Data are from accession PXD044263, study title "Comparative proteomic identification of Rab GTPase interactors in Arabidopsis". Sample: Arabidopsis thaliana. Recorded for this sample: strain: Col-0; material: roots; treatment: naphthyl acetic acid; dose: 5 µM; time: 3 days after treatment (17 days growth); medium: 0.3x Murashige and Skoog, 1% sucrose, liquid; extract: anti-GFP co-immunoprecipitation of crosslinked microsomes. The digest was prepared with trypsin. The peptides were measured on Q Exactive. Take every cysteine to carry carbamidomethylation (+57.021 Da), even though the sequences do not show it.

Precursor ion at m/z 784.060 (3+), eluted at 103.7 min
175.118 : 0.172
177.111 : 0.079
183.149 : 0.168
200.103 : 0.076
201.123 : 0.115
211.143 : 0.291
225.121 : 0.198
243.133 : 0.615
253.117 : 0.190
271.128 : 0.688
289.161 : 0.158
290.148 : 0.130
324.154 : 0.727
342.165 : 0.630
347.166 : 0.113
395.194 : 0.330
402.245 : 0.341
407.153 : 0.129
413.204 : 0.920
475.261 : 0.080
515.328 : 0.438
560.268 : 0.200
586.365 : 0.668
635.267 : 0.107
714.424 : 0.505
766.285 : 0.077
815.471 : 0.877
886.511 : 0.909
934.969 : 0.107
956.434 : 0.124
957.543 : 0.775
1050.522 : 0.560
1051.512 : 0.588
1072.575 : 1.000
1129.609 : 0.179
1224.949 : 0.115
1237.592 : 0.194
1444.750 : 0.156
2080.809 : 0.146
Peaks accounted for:
175.12,y1 +R
289.16,y2 +N
402.25,y3 +L
515.33,y4 +L
586.37,y5 +A
714.42,y6 +Q
815.47,y7 +T
886.51,y8 +A
957.54,y9 +A
1072.58,y10 +D
271.13,b2 +[Acetyl]-EV
342.17,b3 +A
413.20,b4 +A
560.27,b5 +F
253.12,b2-H2O
324.15,b3-H2O
395.19,b4-H2O
243.13,a2
200.10,int. AQ
290.15,int. AAF
407.15,int. FGSD
Sequence: [Acetyl]-EVAAFAQFGSDLDAATQALLNR - 85%
Cleavages seen: 14 of 21; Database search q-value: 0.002; Neutral mass: 2349.158 Da; Order not fixed by the main ion series: E1-V2, A6-L12